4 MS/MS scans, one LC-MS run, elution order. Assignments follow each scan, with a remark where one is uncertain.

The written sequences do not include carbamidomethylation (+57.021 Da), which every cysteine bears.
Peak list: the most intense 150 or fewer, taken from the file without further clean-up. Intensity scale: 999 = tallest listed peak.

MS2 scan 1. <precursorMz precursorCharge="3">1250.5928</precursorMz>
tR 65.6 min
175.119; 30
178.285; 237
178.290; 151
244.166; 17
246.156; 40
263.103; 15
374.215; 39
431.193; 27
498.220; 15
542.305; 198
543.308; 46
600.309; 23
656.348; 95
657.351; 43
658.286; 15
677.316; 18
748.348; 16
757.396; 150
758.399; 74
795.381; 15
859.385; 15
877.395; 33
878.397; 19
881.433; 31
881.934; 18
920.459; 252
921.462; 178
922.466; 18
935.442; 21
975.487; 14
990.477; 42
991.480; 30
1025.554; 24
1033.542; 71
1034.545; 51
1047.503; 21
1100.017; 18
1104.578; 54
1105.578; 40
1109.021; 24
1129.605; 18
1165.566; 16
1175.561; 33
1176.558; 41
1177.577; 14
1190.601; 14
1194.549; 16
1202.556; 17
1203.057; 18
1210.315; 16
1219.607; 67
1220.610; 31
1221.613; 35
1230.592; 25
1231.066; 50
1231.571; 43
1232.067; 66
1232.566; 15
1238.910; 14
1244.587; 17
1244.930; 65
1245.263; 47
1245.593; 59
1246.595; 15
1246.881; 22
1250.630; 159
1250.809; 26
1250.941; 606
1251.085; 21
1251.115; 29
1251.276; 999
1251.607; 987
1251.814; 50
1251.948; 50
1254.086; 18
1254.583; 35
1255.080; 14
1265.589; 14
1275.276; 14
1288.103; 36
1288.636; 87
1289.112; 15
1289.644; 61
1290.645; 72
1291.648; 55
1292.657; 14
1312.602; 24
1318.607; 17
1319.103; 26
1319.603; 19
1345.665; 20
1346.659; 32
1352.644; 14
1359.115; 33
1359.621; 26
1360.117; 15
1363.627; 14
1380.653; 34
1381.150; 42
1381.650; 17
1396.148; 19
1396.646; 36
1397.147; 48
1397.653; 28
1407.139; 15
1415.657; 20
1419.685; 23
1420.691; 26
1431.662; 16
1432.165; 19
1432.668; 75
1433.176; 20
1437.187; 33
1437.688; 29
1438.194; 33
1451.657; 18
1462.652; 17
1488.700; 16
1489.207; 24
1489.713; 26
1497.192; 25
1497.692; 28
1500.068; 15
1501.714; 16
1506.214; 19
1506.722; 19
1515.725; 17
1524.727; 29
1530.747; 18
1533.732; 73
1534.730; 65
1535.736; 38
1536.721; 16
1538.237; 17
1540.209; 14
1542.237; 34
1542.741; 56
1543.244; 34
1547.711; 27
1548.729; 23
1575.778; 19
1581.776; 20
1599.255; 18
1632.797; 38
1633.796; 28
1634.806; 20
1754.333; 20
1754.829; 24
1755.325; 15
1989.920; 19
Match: FDVSVEAELGQLGGQEDDVQ[Deamidated]VNEADALYTNPAQAR 0.45; alternatively FDVSVEAELGQLGGQEDDVQVNEADALYTNPAQAR at M+1 0.30; alternatively FDVSVEAELGQLGGQ[Deamidated]EDDVQVNEADALYTNPAQAR 0.15
Marked peaks (best match): y1 175.119, y2 246.156, b2 263.103, y3 374.215, b4-H2O 431.193, y5 542.305, y5 iso1 543.308, y6 656.348, y6 iso1 657.351, b6 677.316, b7 748.348, y7 757.396, y7 iso1 758.399, b8-H2O 859.385, b8 877.395, b8 iso1 878.397, y16(2+) 881.433, y16(2+) iso1 881.934, y8 920.459, y8 iso1 921.462, y8 iso2 922.466, b9 990.477, b9 iso1 991.480, y9 1033.542, y9 iso1 1034.545, b10 1047.503, y10 1104.578, y10 iso1 1105.578, b11 1175.561, b11 iso1 1176.558, y11 1219.607, y11 iso1 1220.610, y11 iso2 1221.613, precursor-H2O(3+) 1244.587, precursor-H2O(3+) iso1 1244.930, precursor-H2O(3+) iso2 1245.263, precursor-H2O(3+) iso3 1245.593, y24(2+) 1288.103, b12 1288.636, b12 iso1 1289.644, y12 1290.645, y12 iso1 1291.648, y12 iso2 1292.657, b13 1345.665, b13 iso1 1346.659, y26(2+) 1380.653, y26(2+) iso1 1381.150, y26(2+) iso2 1381.650, y13 1419.685, y13 iso1 1420.691, y27(2+) 1437.187, y27(2+) iso1 1437.688, y27(2+) iso2 1438.194, y28(2+) 1501.714, y14-H2O 1515.725, b15 1530.747, y14 1533.732, y14 iso1 1534.730, y14 iso2 1535.736, y15 1632.797, y15 iso1 1633.796, y15 iso2 1634.806

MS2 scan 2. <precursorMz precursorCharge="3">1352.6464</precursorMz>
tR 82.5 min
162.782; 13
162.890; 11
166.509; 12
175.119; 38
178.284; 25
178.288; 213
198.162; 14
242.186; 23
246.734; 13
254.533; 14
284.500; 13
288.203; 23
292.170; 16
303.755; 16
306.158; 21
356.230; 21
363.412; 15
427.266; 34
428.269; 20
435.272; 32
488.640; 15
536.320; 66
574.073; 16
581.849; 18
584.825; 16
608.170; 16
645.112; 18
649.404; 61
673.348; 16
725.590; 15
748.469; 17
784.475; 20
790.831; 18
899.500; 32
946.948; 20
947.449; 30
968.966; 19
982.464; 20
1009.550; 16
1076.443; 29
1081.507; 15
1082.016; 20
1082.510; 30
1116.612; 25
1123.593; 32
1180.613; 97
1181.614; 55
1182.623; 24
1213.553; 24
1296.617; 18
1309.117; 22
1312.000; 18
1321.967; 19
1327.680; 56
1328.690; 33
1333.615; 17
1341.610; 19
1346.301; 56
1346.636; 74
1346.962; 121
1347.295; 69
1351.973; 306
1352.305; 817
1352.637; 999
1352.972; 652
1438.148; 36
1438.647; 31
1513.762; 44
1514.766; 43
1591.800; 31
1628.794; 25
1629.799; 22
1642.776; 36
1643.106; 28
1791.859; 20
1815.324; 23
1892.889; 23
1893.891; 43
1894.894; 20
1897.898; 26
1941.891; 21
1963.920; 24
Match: KQVAPFLDFDCGENSAIAANNYDWFGNM[Oxidation]NVLTFLR at M+2 0.98
Formula: C182H265N47O55S2 | Calculated mass: 4052.8826 Da | Explained intensity: 83% | Residues the ladder does not order: K1-V3, P5-L7, F9-I17, A19-N21, M28-N29
Marked peaks: y1 175.119, y2 288.203, b3 356.230, b4 427.266, b4 iso1 428.269, y3 435.272, y4 536.320, y5 649.404, y6 748.469, b7 784.475, b8 899.500, b17(2+) 946.948, b17(2+) iso1 947.449, b18(2+) 982.464, y8 1009.550, y18(2+) 1081.507, y18(2+) iso1 1082.016, y18(2+) iso2 1082.510, y10-CH4SO 1116.612, y9 1123.593, y10 1180.613, y10 iso1 1181.614, y10 iso2 1182.623, b22(2+) 1213.553, y11 1327.680, y11 iso1 1328.690, precursor-NH3(3+) 1346.301, precursor-NH3(3+) iso1 1346.636, precursor-NH3(3+) iso2 1346.962, precursor-NH3(3+) iso3 1347.295, precursor(3+) 1351.973, precursor(3+) iso1 1352.305, precursor(3+) iso2 1352.637, precursor(3+) iso3 1352.972, y25-H2O(2+) 1438.148, y25-H2O(2+) iso1 1438.647, y12 1513.762, y12 iso1 1514.766, y13 1628.794, y13 iso1 1629.799, y14 1791.859, b17 1892.889, b17 iso1 1893.891, b17 iso2 1894.894, b18 1963.920

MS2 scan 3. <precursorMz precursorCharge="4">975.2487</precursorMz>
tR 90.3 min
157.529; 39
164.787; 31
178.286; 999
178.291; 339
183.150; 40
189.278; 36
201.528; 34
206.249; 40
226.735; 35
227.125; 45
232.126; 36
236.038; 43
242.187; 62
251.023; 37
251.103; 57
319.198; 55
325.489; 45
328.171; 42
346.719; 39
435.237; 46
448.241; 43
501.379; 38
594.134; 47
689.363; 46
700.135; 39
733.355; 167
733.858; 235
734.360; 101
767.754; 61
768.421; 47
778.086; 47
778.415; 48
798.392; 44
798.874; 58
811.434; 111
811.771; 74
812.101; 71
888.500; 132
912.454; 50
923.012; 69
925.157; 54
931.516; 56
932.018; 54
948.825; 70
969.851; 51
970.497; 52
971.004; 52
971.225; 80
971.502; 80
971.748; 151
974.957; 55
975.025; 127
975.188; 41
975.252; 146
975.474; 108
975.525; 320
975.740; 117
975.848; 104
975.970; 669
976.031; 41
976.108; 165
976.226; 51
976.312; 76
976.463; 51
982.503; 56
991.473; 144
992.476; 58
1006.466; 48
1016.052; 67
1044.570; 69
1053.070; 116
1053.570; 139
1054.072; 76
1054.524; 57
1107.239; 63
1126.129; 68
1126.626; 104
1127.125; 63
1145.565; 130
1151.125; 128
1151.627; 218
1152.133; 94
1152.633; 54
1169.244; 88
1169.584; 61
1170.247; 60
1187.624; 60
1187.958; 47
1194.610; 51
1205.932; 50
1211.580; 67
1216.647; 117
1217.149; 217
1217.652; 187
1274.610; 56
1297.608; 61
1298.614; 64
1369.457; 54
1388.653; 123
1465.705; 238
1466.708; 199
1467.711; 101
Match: TLQHIETLITHFLQVSWGPVMPANESFQMIEATK at M+1 0.55; alternatively something else 0.45
Marked peaks: y3 319.198, int(PVM) 328.171, y4 448.241, y13(2+) 733.355, y13(2+) iso1 733.858, y13(2+) iso2 734.360, b20(3+) 767.754, y14(2+) 798.874, b21(3+) 811.434, b21(3+) iso1 811.771, b21(3+) iso2 812.101, b16(2+) 931.516, b16(2+) iso1 932.018, precursor-H2O(4+) 970.497, b18(2+) 1053.070, b18(2+) iso1 1053.570, b18(2+) iso2 1054.072, y9 1054.524, b20(2+) 1151.125, b20(2+) iso1 1151.627, b20(2+) iso2 1152.133, b20(2+) iso3 1152.633, b21(2+) 1216.647, b21(2+) iso1 1217.149, b21(2+) iso2 1217.652, y11 1297.608, y11 iso1 1298.614, y13 1465.705, y13 iso1 1466.708, y13 iso2 1467.711

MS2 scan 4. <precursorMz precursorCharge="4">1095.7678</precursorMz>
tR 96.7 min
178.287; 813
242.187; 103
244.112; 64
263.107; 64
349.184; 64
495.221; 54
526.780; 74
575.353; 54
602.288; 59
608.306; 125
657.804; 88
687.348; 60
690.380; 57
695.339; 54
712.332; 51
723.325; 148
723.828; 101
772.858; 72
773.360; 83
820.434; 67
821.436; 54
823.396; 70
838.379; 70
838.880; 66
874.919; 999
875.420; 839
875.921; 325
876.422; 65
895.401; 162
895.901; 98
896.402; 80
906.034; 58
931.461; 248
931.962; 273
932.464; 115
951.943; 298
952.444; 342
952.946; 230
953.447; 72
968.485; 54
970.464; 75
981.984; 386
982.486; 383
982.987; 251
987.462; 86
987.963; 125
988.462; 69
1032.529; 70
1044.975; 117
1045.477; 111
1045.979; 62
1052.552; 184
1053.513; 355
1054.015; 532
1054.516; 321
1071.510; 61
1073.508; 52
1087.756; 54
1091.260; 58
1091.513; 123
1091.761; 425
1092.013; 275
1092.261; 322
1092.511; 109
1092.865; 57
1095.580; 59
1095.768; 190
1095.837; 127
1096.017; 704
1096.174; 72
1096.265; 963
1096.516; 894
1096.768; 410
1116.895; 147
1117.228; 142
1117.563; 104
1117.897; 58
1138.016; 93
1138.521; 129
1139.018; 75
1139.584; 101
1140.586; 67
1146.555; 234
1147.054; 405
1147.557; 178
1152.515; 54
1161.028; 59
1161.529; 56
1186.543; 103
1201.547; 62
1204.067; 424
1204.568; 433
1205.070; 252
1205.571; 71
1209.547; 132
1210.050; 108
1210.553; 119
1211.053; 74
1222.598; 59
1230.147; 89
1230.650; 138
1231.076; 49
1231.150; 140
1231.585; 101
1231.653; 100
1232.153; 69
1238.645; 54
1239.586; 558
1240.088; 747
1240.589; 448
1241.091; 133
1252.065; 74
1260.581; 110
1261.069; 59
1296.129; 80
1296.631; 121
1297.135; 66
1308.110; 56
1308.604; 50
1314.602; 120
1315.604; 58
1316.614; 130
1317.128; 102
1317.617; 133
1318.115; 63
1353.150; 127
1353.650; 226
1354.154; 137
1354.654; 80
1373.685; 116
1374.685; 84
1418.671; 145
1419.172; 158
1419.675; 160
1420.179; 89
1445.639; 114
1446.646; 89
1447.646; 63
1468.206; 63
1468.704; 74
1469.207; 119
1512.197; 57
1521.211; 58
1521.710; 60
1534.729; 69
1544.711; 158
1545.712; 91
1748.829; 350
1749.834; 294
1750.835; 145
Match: LHDEISQFTDQMVMNLADWE[Methyl]TLPYDSFSPHQDIISSR 0.90
Formula: C193H287N49O64S2 | Calculated mass: 4379.0151 Da | Explained intensity: 81% | Residues the ladder does not order: L1-E4, P23-D25, S26-F27, P29-Q31, S35-R37
Marked peaks: y3 349.184, b4 495.221, y9(2+) 526.780, y5 575.353, b5 608.306, b11(2+) 657.804, y12(2+) 687.348, y6 690.380, b6 695.339, b12(2+) 723.325, b12(2+) iso1 723.828, b13(2+) 772.858, b13(2+) iso1 773.360, b7 823.396, b14(2+) 838.379, b14(2+) iso1 838.880, y15(2+) 874.919, y15(2+) iso1 875.420, y15(2+) iso2 875.921, y15(2+) iso3 876.422, b15(2+) 895.401, b15(2+) iso1 895.901, b15(2+) iso2 896.402, y16(2+) 931.461, y16(2+) iso1 931.962, y16(2+) iso2 932.464, b16(2+) 951.943, b16(2+) iso1 952.444, b16(2+) iso2 952.946, b16(2+) iso3 953.447, b8 970.464, y17(2+) 981.984, y17(2+) iso1 982.486, y17(2+) iso2 982.987, b17(2+) 987.462, b17(2+) iso1 987.963, b17(2+) iso2 988.462, b18(2+) 1044.975, b18(2+) iso1 1045.477, b18(2+) iso2 1045.979, y9 1052.552, y18(2+) 1053.513, y18(2+) iso1 1054.015, y18(2+) iso2 1054.516, b9 1071.510, precursor-H2O(4+) 1091.260, precursor-NH3(4+) 1091.513, precursor-NH3(4+) iso1 1091.761, precursor-NH3(4+) iso2 1092.013, precursor-NH3(4+) iso3 1092.261, precursor(4+) 1095.768, precursor(4+) iso1 1096.017, precursor(4+) iso2 1096.265, precursor(4+) iso3 1096.516, b19(2+) 1138.016, b19(2+) iso1 1138.521, b19(2+) iso2 1139.018, y10 1139.584, y10 iso1 1140.586, y19(2+) 1146.555, y19(2+) iso1 1147.054, y19(2+) iso2 1147.557, b10 1186.543, y20(2+) 1204.067, y20(2+) iso1 1204.568, y20(2+) iso2 1205.070, y20(2+) iso3 1205.571, b20(2+) 1209.547, b20(2+) iso1 1210.050, b20(2+) iso2 1210.553, b20(2+) iso3 1211.053, y21(2+) 1239.586, y21(2+) iso1 1240.088, y21(2+) iso2 1240.589, y21(2+) iso3 1241.091, y22(2+) 1296.129, y22(2+) iso1 1296.631, y22(2+) iso2 1297.135, b11 1314.602, b11 iso1 1315.604, b22(2+) 1316.614, y23(2+) 1353.150, y23(2+) iso1 1353.650, y23(2+) iso2 1354.154, y23(2+) iso3 1354.654, y12 1373.685, y12 iso1 1374.685, y24(2+) 1418.671, y24(2+) iso1 1419.172, y24(2+) iso2 1419.675, y24(2+) iso3 1420.179, b12 1445.639, b12 iso1 1446.646, b12 iso2 1447.646, y25(2+) 1468.206, y25(2+) iso1 1468.704, y25(2+) iso2 1469.207, b13 1544.711, b13 iso1 1545.712, y15 1748.829, y15 iso1 1749.834, y15 iso2 1750.835

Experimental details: Taxonomy: Escherichia coli. Conditions of this sample: fraction: peptide SEC fraction 5. Digestion: trypsin. Data were collected with HCD fragmentation on Orbitrap Fusion Lumos.